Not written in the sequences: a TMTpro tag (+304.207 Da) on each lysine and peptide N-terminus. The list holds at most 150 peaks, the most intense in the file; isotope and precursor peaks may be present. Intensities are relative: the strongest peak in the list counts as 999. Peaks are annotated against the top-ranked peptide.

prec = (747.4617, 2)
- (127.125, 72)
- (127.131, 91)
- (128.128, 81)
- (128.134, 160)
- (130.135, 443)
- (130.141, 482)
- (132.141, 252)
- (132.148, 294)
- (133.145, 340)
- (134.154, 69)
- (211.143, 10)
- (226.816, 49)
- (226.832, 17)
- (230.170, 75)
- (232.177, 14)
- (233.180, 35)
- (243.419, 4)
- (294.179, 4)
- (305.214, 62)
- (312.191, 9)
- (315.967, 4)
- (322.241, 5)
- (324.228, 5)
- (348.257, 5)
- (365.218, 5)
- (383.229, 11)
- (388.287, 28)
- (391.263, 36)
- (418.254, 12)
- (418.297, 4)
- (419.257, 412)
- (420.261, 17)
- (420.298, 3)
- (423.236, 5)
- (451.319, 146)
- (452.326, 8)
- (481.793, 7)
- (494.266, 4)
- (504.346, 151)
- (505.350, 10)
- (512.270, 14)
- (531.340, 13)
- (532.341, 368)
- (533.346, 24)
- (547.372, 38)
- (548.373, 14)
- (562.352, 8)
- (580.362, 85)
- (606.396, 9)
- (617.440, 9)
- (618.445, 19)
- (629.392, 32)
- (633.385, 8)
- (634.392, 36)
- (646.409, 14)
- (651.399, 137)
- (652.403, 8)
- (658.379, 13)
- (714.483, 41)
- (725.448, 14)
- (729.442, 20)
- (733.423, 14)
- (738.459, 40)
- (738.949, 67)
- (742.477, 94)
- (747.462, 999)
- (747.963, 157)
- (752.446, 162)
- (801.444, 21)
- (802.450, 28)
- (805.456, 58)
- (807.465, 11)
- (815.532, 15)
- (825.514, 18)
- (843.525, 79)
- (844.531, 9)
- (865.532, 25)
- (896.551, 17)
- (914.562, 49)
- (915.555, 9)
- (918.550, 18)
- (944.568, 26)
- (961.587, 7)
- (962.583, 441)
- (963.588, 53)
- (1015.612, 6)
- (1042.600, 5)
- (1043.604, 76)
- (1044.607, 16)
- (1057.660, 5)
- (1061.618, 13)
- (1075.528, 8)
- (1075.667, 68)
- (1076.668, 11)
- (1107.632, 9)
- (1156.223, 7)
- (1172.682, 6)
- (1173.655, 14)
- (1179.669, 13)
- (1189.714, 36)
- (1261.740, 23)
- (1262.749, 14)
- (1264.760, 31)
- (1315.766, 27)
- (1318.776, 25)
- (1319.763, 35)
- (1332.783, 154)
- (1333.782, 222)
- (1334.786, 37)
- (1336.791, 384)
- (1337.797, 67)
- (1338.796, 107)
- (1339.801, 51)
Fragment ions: 127.125 reporter; 127.131 reporter; 128.128 reporter; 128.134 reporter; 130.135 reporter; 130.141 reporter; 132.141 reporter; 132.148 reporter; 133.145 reporter; 134.154 reporter; 211.143 int(LP); 294.179 int(PLT-18); 305.214 tag ion; 312.191 int(PLT); 324.228 int(LPL); 383.229 int(PLTA); 391.263 a1; 419.257 b1; 420.261 b1 M+1; 451.319 y1; 452.326 y1 M+1; 481.793 y6(2+); 504.346 a2; 505.350 a2 M+1; 512.270 int(PLTAE); 532.341 b2; 533.346 b2 M+1; 562.352 y2-18; 580.362 y2; 629.392 b3; 633.385 y3-18; 651.399 y3; 652.403 y3 M+1; 714.483 a4; 725.448 b4-17; 738.459 parent-18(2+); 738.949 parent-17(2+); 742.477 b4; 747.462 parent(2+); 747.963 parent(2+) M+1; 752.446 y4; 815.532 a5; 825.514 b5-18; 843.525 b5; 844.531 b5 M+1; 865.532 y5; 896.551 b6-18; 914.562 b6; 944.568 y6-18; 962.583 y6; 963.588 y6 M+1; 1015.612 a7; 1043.604 b7; 1044.607 b7 M+1; 1057.660 y7-18; 1075.667 y7; 1076.668 y7 M+1
Top candidate: NLPLTAEK (0.99)
Share of listed intensity explained: 77% | Bond coverage: 7 of 7 | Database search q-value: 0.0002 | Species: Bdellovibrio bacteriovorus

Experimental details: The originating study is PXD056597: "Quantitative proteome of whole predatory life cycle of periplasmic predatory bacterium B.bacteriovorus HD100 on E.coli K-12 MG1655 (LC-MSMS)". The sample is from Bdellovibrio bacteriovorus HD100. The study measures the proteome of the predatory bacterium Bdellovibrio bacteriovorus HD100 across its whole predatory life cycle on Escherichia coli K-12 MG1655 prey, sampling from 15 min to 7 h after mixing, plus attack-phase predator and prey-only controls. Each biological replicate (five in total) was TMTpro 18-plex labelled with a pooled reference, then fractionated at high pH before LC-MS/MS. Conditions of this sample: strain: HD100 and K-12 MG1655; material: cell pellet; genotype: wild type; medium: Ca/HEPES buffer. The protein sample was treated with trypsin for digestion. Data were collected on Orbitrap Fusion Lumos.